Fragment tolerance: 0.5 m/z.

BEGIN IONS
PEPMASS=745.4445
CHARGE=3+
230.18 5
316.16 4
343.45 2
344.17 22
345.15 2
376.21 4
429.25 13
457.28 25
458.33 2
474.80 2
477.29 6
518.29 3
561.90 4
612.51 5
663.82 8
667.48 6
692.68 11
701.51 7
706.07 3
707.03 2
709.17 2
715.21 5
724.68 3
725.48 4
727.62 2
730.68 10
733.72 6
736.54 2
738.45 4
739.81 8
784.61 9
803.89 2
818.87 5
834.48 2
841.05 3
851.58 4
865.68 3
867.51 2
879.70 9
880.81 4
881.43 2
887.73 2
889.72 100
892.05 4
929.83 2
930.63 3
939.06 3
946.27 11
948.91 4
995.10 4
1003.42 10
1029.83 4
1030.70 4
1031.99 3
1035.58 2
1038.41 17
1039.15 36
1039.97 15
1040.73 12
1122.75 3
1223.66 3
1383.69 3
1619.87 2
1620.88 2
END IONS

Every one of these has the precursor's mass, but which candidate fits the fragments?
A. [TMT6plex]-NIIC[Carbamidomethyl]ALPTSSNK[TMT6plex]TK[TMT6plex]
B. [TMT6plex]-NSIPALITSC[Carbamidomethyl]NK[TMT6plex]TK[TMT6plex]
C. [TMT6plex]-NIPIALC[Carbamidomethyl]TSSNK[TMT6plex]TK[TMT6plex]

Answer: C
Matches (b and y ions) = 18 for A, 11 for B and 24 for C.

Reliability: firm
Marked peaks: a1 (316.16), b1 (344.17), y1 (376.21), a2 (429.25), b2 (457.28), b2 iso1 (458.33), y2 (477.29), y5(2+) (518.29), y6(2+) (561.90), y7(2+) (612.51), b4 (667.48), y8(2+) (692.68), b5 (738.45), y10(2+) (784.61), y11(2+) (841.05), b6 (851.58), b12(2+) (879.70), y12(2+) (889.72), y13(2+) (946.27), y5 (1035.58), y6 (1122.75), y7 (1223.66)